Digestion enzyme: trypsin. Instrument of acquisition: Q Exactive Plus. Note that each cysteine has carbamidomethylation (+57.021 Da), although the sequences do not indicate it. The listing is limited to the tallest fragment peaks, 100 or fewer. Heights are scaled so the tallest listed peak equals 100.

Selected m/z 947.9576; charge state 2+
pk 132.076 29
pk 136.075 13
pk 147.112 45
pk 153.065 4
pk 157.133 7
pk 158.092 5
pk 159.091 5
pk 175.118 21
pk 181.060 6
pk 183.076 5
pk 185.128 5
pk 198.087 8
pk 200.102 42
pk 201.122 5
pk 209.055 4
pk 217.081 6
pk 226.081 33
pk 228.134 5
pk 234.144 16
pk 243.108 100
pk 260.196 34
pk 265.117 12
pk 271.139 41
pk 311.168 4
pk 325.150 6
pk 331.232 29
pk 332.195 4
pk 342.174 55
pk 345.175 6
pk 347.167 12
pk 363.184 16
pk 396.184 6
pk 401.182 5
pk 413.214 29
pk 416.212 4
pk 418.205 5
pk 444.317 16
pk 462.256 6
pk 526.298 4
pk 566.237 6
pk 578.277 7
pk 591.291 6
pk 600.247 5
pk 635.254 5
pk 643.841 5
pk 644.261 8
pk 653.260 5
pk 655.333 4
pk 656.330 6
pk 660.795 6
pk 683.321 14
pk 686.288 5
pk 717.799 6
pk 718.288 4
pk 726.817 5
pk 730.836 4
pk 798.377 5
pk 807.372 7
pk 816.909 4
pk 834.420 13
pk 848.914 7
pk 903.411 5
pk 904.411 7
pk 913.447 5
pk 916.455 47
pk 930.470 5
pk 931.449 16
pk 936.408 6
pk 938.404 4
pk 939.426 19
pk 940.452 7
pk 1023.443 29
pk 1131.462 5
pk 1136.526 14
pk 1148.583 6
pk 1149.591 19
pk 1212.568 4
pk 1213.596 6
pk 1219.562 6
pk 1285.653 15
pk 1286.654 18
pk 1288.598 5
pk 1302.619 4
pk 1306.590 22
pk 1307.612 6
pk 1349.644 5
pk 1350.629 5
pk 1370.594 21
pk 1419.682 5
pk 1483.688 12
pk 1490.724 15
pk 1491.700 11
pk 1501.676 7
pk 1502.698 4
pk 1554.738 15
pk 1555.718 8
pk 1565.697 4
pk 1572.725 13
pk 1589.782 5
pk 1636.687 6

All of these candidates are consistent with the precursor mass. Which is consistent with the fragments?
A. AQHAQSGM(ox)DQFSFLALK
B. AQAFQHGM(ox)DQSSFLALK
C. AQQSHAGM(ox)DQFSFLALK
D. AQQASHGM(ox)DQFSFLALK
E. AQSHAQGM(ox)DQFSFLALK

AQAFQHGM(ox)DQSSFLALK, choice B. Looking at matched b and y ions, we get 5 for A, 9 for B, 5 for C, 5 for D and 5 for E.

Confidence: 99%
Fragment annotation: 147.112 y1, 260.196 y2, 331.232 y3, 444.317 y4, 1349.644 y12, 200.102 b2, 271.139 b3, 418.205 b4, 683.321 b6, 1148.583 y11-CH4SO, 1285.653 y12-CH4SO, 730.836 y13-NH3 2+, 183.076 b2-NH3, 401.182 b4-NH3, 938.404 b9-CH4SO, 600.247 b11-H2O 2+, 644.261 b12-NH3 2+, 332.195 internal-FLA, 347.167 internal-QAF, 1286.654 y12-CH4SO isotope